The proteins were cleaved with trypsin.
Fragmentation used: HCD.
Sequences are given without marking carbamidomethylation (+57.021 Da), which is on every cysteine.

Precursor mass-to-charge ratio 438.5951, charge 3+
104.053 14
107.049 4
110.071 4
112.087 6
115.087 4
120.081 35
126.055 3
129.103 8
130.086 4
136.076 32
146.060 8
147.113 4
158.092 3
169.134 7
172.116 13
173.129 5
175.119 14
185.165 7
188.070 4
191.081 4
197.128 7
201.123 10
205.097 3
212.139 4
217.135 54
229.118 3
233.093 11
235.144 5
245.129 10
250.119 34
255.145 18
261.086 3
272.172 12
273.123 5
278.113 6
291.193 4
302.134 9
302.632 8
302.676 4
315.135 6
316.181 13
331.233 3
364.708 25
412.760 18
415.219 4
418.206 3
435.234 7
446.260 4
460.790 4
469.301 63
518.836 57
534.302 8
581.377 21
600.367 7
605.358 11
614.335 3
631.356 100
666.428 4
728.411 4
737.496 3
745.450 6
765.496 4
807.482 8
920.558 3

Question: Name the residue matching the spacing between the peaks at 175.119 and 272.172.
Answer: The spacing of 97.053 matches proline (P), whose residue mass is 97.053.

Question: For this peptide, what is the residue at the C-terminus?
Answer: Arginine [R].

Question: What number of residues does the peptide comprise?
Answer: Length: 11 residues.

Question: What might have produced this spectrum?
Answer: NYVLSRPIVPR [99%]

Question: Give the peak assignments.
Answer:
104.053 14 unknown
107.049 4 unknown
110.071 4 unknown
112.087 6 imm(R-NH3)
115.087 4 unknown
120.081 35 unknown
126.055 3 unknown
129.103 8 unknown
130.086 4 unknown
136.076 32 imm(Y)
146.060 8 unknown
147.113 4 unknown
158.092 3 y1-NH3
169.134 7 unknown
172.116 13 unknown
173.129 5 unknown
175.119 14 y1
185.165 7 unknown
188.070 4 unknown
191.081 4 unknown
197.128 7 unknown
201.123 10 unknown
205.097 3 unknown
212.139 4 unknown
217.135 54 unknown
229.118 3 unknown
233.093 11 unknown
235.144 5 unknown
245.129 10 unknown
250.119 34 a2
255.145 18 y2-NH3
261.086 3 b2-NH3
272.172 12 y2
273.123 5 unknown
278.113 6 b2
291.193 4 y5^2
302.134 9 unknown
302.632 8 unknown
302.676 4 unknown
315.135 6 unknown
316.181 13 unknown
331.233 3 unknown
364.708 25 unknown
412.760 18 y7^2
415.219 4 unknown
418.206 3 unknown
435.234 7 unknown
446.260 4 unknown
460.790 4 y8-NH3^2
469.301 63 y8^2
518.836 57 y9^2
534.302 8 unknown
581.377 21 y5
600.367 7 y10^2
605.358 11 unknown
614.335 3 unknown
631.356 100 unknown
666.428 4 unknown
728.411 4 unknown
737.496 3 unknown
745.450 6 unknown
765.496 4 unknown
807.482 8 y7-NH3
920.558 3 unknown
Another precursor seems to contribute: FPPVYPR, 2+, precursor 438.24. Ions: b2 245.129, y3 435.234, y4 534.302, y5 631.356, y6 728.411